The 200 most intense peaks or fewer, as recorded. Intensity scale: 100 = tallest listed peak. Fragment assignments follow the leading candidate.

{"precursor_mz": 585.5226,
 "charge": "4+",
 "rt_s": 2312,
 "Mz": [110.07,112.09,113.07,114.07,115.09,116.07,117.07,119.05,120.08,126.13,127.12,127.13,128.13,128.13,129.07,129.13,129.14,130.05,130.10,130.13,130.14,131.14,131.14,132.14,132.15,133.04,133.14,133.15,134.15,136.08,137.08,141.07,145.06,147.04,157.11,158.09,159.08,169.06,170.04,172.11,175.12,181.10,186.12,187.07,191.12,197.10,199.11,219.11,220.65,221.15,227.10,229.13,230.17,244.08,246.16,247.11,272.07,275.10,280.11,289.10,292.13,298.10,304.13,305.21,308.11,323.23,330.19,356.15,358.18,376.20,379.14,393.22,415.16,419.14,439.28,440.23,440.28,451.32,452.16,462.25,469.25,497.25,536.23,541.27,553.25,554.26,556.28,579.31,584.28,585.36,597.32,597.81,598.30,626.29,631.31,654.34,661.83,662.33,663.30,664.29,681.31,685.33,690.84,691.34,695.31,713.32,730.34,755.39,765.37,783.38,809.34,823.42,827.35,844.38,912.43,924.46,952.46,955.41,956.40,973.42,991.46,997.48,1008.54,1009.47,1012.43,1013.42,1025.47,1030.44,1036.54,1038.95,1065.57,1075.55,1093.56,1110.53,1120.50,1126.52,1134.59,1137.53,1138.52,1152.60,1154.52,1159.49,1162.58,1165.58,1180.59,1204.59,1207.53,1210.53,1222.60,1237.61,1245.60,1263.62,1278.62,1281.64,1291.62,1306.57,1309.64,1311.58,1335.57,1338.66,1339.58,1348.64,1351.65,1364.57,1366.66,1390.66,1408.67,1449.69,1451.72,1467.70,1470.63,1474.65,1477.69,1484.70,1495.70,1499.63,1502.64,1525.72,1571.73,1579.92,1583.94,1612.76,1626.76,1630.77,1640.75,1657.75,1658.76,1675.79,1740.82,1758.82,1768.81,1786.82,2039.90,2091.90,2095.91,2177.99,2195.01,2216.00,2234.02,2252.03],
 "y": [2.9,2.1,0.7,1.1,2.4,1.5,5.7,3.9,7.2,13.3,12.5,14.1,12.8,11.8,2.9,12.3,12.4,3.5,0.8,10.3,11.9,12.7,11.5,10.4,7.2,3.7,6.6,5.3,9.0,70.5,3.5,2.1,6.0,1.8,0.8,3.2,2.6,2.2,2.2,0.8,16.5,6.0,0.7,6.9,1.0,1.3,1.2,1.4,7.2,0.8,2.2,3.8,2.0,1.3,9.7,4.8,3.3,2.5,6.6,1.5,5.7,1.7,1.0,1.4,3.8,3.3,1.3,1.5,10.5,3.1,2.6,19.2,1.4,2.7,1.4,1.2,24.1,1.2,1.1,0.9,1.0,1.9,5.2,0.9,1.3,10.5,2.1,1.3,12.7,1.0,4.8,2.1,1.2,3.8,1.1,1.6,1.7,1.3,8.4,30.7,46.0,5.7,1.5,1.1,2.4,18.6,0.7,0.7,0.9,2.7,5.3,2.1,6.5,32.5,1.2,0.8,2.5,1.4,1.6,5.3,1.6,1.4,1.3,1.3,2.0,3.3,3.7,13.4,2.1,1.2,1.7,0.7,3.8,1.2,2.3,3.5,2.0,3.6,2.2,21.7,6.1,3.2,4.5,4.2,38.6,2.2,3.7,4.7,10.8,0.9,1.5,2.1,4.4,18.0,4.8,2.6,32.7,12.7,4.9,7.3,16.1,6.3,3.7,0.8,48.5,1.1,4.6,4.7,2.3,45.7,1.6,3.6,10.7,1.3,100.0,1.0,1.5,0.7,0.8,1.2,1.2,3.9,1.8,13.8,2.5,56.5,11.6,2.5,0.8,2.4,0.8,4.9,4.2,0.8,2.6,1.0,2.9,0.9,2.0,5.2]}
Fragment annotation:
112.09 R-NH3 immonium
120.08 F immonium
126.13 tag reporter
127.12 tag reporter
127.13 tag reporter
128.13 tag reporter
128.13 tag reporter
129.13 tag reporter
129.14 tag reporter
130.13 tag reporter
130.14 tag reporter
131.14 tag reporter
131.14 tag reporter
132.14 tag reporter
132.15 tag reporter
133.04 C(cam) immonium
133.14 tag reporter
133.15 tag reporter
134.15 tag reporter
136.08 Y immonium
137.08 Y immonium M+1
157.11 y1-H2O
158.09 y1-NH3
159.08 internal-EG-CO
169.06 internal-EG-H2O
175.12 y1
187.07 internal-EG
191.12 internal-FA-CO
199.11 internal-PE-CO
219.11 internal-FA
227.10 internal-PE
229.13 y2-NH3
246.16 y2
280.11 internal-C(cam)F-CO
289.10 internal-QC(cam)
292.13 internal-YQ
305.21 tag ion
308.11 internal-C(cam)F
356.15 internal-PEE
376.20 y3-NH3
379.14 internal-C(cam)FA
393.22 y3
440.23 internal-GRPE
452.16 internal-YQC(cam)
536.23 y4-NH3
553.25 y4
664.29 y5-NH3
681.31 y5
827.35 y6-NH3
844.38 y6
955.41 y7-H2O
956.40 y7-NH3
973.42 y7
1012.43 y8-H2O
1013.42 y8-NH3
1030.44 y8
1038.95 b15-NH3²⁺
1152.60 a8
1159.49 y9
1162.58 b8-H2O
1180.59 b8
1281.64 a9
1291.62 b9-H2O
1309.64 b9
1338.66 a10
1348.64 b10-H2O
1366.66 b10
1467.70 a11
1477.69 b11-H2O
1495.70 b11
1640.75 b12-H2O
1758.82 a13
1768.81 b13-H2O
1786.82 b13
Peptide: (tmtpro)-SGGRPEEYEGEYQC(cam)FAR
Posterior probability: 99%
Mass error: +0.2 ppm | Source protein: Neurofascin (Nfasc, P97685) | Protein positions: 105-121 | Stretches of unproven order: S1-Y8

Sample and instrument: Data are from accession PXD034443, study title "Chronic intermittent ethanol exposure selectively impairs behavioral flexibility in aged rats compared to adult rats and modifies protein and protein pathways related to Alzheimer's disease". Derived from Rattus norvegicus. The digestion used trypsin. The measurements were made on Q Exactive HF.